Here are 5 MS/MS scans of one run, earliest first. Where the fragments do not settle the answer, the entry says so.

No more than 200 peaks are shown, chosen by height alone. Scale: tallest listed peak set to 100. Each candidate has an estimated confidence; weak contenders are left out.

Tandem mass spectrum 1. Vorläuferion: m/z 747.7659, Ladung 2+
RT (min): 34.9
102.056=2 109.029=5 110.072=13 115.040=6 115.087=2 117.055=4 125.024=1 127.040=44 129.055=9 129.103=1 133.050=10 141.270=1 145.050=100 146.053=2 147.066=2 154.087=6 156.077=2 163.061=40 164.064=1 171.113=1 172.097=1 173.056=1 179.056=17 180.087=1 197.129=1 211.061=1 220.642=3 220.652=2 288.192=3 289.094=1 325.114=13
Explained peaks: -
Putative IDs: unassigned

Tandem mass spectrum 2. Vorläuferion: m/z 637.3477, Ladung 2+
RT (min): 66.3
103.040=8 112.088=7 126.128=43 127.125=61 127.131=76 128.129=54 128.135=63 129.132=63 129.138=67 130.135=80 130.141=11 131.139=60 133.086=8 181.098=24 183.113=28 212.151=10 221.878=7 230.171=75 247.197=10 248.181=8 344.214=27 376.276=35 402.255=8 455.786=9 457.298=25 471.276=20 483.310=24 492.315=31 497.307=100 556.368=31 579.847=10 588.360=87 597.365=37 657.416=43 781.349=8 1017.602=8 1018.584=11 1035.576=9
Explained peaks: -
Putative IDs: no peptide assigned

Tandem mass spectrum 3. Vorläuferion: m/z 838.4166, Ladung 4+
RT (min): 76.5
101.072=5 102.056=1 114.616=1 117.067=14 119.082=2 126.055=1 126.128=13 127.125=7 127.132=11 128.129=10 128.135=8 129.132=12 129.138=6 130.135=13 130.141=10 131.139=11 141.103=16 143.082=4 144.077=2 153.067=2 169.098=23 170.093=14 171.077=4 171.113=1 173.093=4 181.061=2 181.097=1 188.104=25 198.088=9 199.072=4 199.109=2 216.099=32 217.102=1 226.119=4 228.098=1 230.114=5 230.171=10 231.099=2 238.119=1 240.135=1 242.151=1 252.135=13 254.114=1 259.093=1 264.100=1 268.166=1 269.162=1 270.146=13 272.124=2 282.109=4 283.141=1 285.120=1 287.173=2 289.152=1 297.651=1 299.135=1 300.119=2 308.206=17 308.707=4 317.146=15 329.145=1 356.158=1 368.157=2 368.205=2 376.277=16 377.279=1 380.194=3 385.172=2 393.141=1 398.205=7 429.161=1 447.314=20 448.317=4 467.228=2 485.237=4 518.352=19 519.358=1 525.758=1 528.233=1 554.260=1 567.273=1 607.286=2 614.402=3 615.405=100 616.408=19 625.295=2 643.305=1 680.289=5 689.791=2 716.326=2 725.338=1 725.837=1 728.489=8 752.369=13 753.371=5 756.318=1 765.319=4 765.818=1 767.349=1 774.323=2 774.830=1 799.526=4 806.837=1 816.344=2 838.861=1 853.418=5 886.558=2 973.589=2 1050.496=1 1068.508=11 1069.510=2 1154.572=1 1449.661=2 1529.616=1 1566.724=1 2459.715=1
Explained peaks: immonium Q (101.072), immonium E (102.056), reporter ion (126.128), reporter ion (127.125), reporter ion (127.132), reporter ion (128.129), reporter ion (128.135), reporter ion (129.132), reporter ion (129.138), reporter ion (130.135), reporter ion (130.141), reporter ion (131.139), tag ion (230.171), y1 (376.277), y1 isotope (377.279), b7-H2O (1050.496), b7 (1068.508), b7 isotope (1069.510)
Putative IDs:
1) [TMT6plex]-TYC[Carbamidomethyl]DLSVETSDYEHQFY[Phospho]AK[TMT6plex]VK[TMT6plex]: 20%
2) [TMT6plex]-TYC[Carbamidomethyl]DLSVET[Phospho]SDYEHQFYAK[TMT6plex]VK[TMT6plex]: 10%
3) [TMT6plex]-TYC[Carbamidomethyl]DLSVETSDY[Phospho]EHQFYAK[TMT6plex]VK[TMT6plex]: 10%
4) [TMT6plex]-TYC[Carbamidomethyl]DLS[Phospho]VETSDYEHQFYAK[TMT6plex]VK[TMT6plex]: 5%
These differ only in where the modification sits.

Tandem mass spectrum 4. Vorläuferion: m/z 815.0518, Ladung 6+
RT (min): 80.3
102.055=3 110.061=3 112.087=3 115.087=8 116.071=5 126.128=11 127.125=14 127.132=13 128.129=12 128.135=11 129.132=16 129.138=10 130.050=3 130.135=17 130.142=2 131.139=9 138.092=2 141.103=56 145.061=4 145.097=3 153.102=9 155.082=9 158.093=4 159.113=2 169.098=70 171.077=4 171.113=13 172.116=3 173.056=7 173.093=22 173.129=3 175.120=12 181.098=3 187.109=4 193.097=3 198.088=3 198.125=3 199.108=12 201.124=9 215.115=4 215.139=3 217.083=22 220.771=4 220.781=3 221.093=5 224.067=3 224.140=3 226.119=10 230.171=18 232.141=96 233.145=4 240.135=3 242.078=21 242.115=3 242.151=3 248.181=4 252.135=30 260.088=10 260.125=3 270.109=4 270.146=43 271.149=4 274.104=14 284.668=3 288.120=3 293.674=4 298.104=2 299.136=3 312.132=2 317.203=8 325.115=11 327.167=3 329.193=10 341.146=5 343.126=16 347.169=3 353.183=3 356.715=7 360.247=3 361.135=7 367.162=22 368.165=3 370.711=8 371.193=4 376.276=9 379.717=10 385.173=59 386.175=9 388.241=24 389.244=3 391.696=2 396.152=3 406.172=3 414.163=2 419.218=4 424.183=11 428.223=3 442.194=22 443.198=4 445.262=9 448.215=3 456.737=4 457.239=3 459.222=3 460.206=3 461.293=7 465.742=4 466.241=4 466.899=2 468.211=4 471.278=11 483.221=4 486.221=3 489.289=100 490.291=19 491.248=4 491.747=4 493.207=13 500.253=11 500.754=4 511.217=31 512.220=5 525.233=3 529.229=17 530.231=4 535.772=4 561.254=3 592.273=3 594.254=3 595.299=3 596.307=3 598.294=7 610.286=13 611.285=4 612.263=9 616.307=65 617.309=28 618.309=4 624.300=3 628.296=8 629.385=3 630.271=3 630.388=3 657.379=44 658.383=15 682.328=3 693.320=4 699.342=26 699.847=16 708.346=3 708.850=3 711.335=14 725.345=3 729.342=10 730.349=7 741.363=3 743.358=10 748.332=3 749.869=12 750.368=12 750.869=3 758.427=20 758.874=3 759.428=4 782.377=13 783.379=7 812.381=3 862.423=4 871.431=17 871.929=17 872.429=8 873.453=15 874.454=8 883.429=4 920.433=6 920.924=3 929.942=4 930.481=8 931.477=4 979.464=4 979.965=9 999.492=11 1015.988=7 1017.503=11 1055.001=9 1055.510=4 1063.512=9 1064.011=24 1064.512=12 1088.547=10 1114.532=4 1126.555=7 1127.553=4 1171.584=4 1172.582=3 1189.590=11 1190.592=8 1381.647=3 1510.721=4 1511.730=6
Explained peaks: -
Putative IDs: unassigned

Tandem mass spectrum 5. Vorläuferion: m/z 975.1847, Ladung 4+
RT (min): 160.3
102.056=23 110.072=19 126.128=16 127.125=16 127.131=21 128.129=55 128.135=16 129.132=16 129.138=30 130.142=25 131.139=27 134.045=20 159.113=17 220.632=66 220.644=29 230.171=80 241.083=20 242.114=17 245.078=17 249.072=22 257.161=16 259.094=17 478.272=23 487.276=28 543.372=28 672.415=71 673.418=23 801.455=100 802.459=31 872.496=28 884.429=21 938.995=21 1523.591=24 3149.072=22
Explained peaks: -
Putative IDs: unidentified

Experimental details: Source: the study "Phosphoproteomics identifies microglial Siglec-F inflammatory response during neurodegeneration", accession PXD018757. Sample from Mus musculus. Proteins were proteolysed with trypsin. Fragmentation was carried out by HCD.